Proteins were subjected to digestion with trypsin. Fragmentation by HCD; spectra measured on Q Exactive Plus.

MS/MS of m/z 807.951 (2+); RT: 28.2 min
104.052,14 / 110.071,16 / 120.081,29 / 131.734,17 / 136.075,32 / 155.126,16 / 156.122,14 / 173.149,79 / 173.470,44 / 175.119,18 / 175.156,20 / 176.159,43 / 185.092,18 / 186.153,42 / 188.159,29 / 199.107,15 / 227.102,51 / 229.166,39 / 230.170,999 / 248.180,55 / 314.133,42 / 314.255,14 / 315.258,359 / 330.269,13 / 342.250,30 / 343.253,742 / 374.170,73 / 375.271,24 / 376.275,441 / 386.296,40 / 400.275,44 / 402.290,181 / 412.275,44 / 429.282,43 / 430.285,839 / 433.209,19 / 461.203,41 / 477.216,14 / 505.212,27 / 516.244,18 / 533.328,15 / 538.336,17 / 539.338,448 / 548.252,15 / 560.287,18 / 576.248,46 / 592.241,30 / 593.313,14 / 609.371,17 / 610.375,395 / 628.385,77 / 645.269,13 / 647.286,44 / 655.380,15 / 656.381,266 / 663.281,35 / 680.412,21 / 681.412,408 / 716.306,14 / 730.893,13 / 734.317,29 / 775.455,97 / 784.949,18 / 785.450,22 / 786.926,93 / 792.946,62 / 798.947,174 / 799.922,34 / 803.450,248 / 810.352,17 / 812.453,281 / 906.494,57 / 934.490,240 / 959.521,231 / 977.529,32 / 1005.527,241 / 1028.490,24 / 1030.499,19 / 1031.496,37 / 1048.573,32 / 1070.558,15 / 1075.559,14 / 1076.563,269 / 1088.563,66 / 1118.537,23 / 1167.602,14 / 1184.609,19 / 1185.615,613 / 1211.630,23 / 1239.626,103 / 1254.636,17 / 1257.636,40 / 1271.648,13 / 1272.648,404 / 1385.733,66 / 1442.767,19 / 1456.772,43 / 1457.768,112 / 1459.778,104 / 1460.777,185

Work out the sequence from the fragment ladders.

A precursor at m/z 807.951 with charge 2+ means a neutral mass of 1613.887 Da.

The y ladder begins at 19.018 (water plus a proton) and is read from the C-terminus:
y1 376.275: +357.257 = K(+229.16)
y2 539.338: +163.063 = Y
y3 610.375: +71.037 = A
y4 681.412: +71.037 = A
y5 812.453: +131.041 = M
y6 959.521: +147.068 = F
y7 1088.563: +129.042 = E
y8 1185.615: +97.052 = P
y9 1272.648: +87.033 = S
Gap between the last y ion and the whole peptide (MH+): 342.25 = L/I with the terminal +229.16

The b-ion series, read from the N-terminus, with a start of 1.007 (one proton):
b1 343.253: +342.246 = L/I with the terminal +229.16
b2 430.285: +87.032 = S
b4 656.381: +226.096 = possibly E + P (order not shown)
b5 803.450: +147.069 = F
b6 934.490: +131.040 = M
b7 1005.527: +71.037 = A
b8 1076.563: +71.036 = A
b9 1239.626: +163.063 = Y
Gap between the last b ion and the whole peptide (MH+, less water): 357.26 = K(+229.16)

It matches [+229.1629]-LSPEFMAAYK[+229.1629], which is 1613.889 Da by calculation. The ladders do not distinguish L from I.

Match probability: 0.99
Peaks accounted for: {"104.052": "immonium M", "120.081": "immonium F", "136.075": "immonium Y", "185.092": "int(SP)", "199.107": "int(PE-CO)", "227.102": "int(PE)", "230.170": "whole tag", "314.133": "int(SPE)", "315.258": "a(1)", "343.253": "b(1)", "374.170": "int(PEF)", "376.275": "y(1)", "402.290": "a(2)", "412.275": "b(2)-H2O", "430.285": "b(2)", "461.203": "int(SPEF)", "505.212": "int(PEFM)", "539.338": "y(2)", "576.248": "int(PEFMA)", "593.313": "y(8)(2+)", "610.375": "y(3)", "628.385": "a(4)", "647.286": "int(PEFMAA)", "656.381": "b(4)", "681.412": "y(4)", "775.455": "a(5)", "798.947": "parent-H2O(2+)", "803.450": "b(5)", "812.453": "y(5)", "906.494": "a(6)", "934.490": "b(6)", "959.521": "y(6)", "977.529": "a(7)", "1005.527": "b(7)", "1048.573": "a(8)", "1070.558": "y(7)-H2O", "1076.563": "b(8)", "1088.563": "y(7)", "1167.602": "y(8)-H2O", "1185.615": "y(8)", "1211.630": "a(9)", "1239.626": "b(9)", "1254.636": "y(9)-H2O", "1272.648": "y(9)"}